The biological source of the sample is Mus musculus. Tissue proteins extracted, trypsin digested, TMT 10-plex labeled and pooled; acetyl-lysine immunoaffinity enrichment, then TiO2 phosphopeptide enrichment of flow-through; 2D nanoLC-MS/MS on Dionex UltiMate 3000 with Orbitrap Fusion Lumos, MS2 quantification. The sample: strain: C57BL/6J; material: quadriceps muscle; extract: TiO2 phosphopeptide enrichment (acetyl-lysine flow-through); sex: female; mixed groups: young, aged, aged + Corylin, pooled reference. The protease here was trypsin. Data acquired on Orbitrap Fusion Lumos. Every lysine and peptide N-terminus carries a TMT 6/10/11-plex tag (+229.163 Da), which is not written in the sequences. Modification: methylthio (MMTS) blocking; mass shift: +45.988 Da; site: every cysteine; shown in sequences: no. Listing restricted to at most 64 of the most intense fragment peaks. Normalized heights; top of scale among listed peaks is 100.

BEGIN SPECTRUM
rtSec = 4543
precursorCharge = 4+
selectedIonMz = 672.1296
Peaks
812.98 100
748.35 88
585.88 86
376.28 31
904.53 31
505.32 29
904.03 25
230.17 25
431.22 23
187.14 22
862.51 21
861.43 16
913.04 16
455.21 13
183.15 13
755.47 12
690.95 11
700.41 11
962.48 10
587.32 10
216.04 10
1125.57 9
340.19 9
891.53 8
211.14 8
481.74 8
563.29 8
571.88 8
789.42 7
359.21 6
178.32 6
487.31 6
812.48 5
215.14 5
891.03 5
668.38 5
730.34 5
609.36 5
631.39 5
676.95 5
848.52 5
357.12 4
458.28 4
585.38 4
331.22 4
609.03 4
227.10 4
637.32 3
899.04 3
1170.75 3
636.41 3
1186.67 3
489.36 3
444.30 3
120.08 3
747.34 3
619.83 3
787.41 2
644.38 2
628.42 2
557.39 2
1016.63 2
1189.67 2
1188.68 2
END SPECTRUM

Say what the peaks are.
mz,ion
812.98,b10²⁺
748.35,y3
585.88,b6²⁺
376.28,y1
904.53,b12-H2O²⁺ iso1
505.32,y2
904.03,b12-H2O²⁺
230.17,tag ion
431.22,y4²⁺
187.14,internal TI-CO
862.51,b11²⁺
861.43,y4
913.04,b12²⁺
455.21,internal PIED
183.15,internal PI-CO
755.47,b9²⁺
690.95,b8²⁺
700.41,b4
962.48,y5
587.32,b3
216.04,immonium Y(ph)
340.19,internal PIE
211.14,internal PI
481.74,y5²⁺
359.21,b1
487.31,y2-H2O
215.14,internal TI
730.34,y3-H2O
357.12,internal IY[+79.9663]
458.28,b2
331.22,a1
1170.75,b6

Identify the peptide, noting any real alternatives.
EVELLKPIEDVTIY[+79.9663]EK
Est. probability: 99%
Competing matches: none found

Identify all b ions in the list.
b1, b2, b3, b4, b6, b8, b9, b10, b11 and b12.